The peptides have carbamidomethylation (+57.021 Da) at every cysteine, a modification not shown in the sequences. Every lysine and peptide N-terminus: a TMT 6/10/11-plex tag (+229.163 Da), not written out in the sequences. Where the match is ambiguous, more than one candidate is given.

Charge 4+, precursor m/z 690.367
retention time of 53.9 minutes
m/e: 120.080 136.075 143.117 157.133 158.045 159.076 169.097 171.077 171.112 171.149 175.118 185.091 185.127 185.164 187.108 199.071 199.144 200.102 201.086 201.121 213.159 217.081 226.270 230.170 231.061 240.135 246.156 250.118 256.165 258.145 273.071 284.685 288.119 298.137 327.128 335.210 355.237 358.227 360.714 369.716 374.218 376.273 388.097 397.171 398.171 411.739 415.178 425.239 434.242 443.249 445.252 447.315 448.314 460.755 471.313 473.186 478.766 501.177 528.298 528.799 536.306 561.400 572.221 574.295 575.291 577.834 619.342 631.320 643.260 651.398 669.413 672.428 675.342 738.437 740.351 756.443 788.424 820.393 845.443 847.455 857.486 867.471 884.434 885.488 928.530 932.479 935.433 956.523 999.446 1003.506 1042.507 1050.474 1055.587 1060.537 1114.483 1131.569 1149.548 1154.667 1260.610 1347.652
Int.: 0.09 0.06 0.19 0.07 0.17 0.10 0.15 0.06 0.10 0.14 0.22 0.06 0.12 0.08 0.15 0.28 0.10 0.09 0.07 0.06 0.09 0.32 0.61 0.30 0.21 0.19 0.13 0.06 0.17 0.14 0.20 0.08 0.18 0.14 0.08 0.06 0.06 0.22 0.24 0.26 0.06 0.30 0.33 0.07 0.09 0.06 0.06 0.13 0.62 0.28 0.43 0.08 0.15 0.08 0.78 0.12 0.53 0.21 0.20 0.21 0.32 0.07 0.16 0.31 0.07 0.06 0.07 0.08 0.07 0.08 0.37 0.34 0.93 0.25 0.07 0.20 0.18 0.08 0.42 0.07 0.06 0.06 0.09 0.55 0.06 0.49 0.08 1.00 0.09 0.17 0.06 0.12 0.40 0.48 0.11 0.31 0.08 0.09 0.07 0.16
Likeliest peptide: QLPTSEAVVSAVSEAGASGITEAQAR
Conf.: 0.99
Could also be: nothing close
Modifications: only the fixed ones
Calculated monoisotopic mass: 2757.4348 Da
Backbone bonds with an ion: 22 of 25
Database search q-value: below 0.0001
Neutral mass: 2757.439 Da
Order not shown by the fragments: P3-T4, S10-V12
Fragment annotation:
internal AV-CO	143.117
internal SA	159.076
internal VS-H2O	169.097
internal AV	171.112
internal VV-CO	171.149
y1+	175.118
internal VS	187.108
internal SE-H2O	199.071
internal VV	199.144
internal AQ	200.102
internal EA	201.086
internal SE	217.081
intact tag	230.170
internal VSA-H2O	240.135
y2+	246.156
internal VSA	258.145
internal SEA	288.119
b1+	358.227
y3+	374.218
internal PTSE	415.178
y4+	445.252
b2+	471.313
y5+	574.295
b4-H2O+	651.398
b4+	669.413
y6+	675.342
b5-H2O+	738.437
b5+	756.443
y7+	788.424
y8+	845.443
a6+	857.486
b6-H2O+	867.471
b6+	885.488
a7+	928.530
y9+	932.479
b7+	956.523
y10+	1003.506
b8+	1055.587
y11+	1060.537
y12+	1131.569
b9+	1154.667
y13+	1260.610
y14+	1347.652

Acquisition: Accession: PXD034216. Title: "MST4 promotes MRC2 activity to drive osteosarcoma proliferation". Taxon: Homo sapiens. Sample details: strain: SaOS-2; material: osteosarcoma cells; tmt mix: MST4 overexpression and empty vector control, three replicates each. The proteins underwent trypsin digestion. Instrument: Orbitrap Fusion; fragmentation: HCD.